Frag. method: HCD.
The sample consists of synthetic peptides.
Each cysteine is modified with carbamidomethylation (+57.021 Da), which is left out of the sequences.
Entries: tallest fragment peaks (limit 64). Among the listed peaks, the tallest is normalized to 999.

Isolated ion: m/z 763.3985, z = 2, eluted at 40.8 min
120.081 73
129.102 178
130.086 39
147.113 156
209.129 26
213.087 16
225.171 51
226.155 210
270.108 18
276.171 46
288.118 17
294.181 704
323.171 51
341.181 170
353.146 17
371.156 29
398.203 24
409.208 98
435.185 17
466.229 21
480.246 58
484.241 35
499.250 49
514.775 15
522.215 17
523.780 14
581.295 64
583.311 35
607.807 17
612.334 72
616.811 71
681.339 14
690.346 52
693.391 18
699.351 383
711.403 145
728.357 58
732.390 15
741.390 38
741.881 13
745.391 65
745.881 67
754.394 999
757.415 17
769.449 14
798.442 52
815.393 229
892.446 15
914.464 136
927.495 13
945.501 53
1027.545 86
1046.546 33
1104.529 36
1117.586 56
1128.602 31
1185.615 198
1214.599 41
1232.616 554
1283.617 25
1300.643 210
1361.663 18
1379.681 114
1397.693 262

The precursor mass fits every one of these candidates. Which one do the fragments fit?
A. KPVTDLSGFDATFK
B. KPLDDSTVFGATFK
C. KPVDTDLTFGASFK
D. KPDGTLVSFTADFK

Best fit: D
b and y ions matched in the spectrum: 14 for A, 10 for B, 10 for C and 29 for D.

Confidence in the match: 99%
What each peak is:
* 147.11 = y1
* 294.18 = y2
* 409.21 = y3
* 480.25 = y4
* 581.30 = y5
* 728.36 = y6
* 815.39 = y7
* 914.46 = y8
* 1027.55 = y9
* 1128.60 = y10
* 1185.62 = y11
* 1300.64 = y12
* 1397.69 = y13
* 699.35 = y13^2
* 226.16 = b2
* 341.18 = b3
* 398.20 = b4
* 499.25 = b5
* 612.33 = b6
* 711.40 = b7
* 798.44 = b8
* 945.50 = b9
* 1046.55 = b10
* 523.78 = b10^2
* 1117.59 = b11
* 1232.62 = b12
* 616.81 = b12^2
* 1379.68 = b13
* 690.35 = b13^2
* 129.10 = y1-18
* 130.09 = y1-17
* 276.17 = y2-18
* 1283.62 = y12-17
* 209.13 = b2-17
* 323.17 = b3-18
* 693.39 = b7-18
* 927.50 = b9-18
* 514.78 = b10-18^2
* 1214.60 = b12-18
* 607.81 = b12-18^2
* 1361.66 = b13-18
* 681.34 = b13-18^2
* 754.39 = prec-18^2
* 213.09 = int PD
* 270.11 = int PDG
* 288.12 = int TAD
* 371.16 = int PDGT
* 435.19 = int FTAD
* 484.24 = int PDGTL
* 583.31 = int PDGTLV
* 120.08 = Imm-F